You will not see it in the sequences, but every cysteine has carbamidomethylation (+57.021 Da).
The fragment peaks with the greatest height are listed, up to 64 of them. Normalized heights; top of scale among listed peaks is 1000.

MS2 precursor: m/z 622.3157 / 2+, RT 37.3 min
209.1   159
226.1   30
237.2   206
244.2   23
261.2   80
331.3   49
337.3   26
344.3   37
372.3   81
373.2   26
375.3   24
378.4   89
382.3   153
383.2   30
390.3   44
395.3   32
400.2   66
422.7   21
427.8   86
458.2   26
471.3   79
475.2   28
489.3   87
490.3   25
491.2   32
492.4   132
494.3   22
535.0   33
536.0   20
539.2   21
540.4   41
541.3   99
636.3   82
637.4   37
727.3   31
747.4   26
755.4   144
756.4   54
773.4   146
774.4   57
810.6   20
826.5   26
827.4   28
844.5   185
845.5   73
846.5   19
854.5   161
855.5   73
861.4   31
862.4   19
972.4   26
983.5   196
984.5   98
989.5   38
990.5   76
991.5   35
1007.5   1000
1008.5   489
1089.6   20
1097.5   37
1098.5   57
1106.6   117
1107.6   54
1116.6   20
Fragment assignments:
* 261.2 = y2 +NK
* 390.3 = y3 +E
* 489.3 = y4 +V
* 636.3 = y5 +F
* 773.4 = y6 +H
* 844.5 = y7 +A
* 1007.5 = y8 +Y
* 1106.6 = y9 +V
* 237.2 = b2 +HV
* 400.2 = b3 +Y
* 755.4 = b6 +AHF
* 854.5 = b7 +V
* 427.8 = b7++
* 983.5 = b8 +E
* 492.4 = b8++
* 1097.5 = b9 +N
* 244.2 = y2-NH3
* 827.4 = y7-NH3
* 989.5 = y8-H2O
* 990.5 = y8-NH3
* 1089.6 = y9-NH3
* 382.3 = b3-H2O
* 209.1 = a2
* 372.3 = a3 or y3-H2O
* 378.4 = b6++ or y6-H2O++
* 490.3 = y4 isotope
* 637.4 = y5 isotope
* 774.4 = y6 isotope
* 845.5 = y7 isotope
* 855.5 = b7 isotope
* 984.5 = b8 isotope
* 991.5 = y8-NH3 isotope
* 1008.5 = y8 isotope
* 1107.6 = y9 isotope
Putative IDs:
#1 HVYAHFVENK (confidence 99%)
Chemical formula: C58H82N16O15 | Theoretical neutral mass: 1242.6146 Da | Share of listed intensity explained: 81% | Bond coverage: 9 of 9 | Protein match: Nicotinate-nucleotide adenylyltransferase (Bd2547, Q6MK64) | Neutral mass: 1242.617 Da | Order taken from the database: none

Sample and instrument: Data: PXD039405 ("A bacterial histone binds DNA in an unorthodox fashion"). The sample: organism: Bdellovibrio bacteriovorus; material: cells; extract: sucrose gradient top fraction (soluble cytosolic proteins); method: LTQ Orbitrap Velos, CID, 120 min stepped gradient. Proteins were proteolysed with trypsin. Method used for fragmentation: CID. MS2 resolution: low (0.5 m/z tolerance).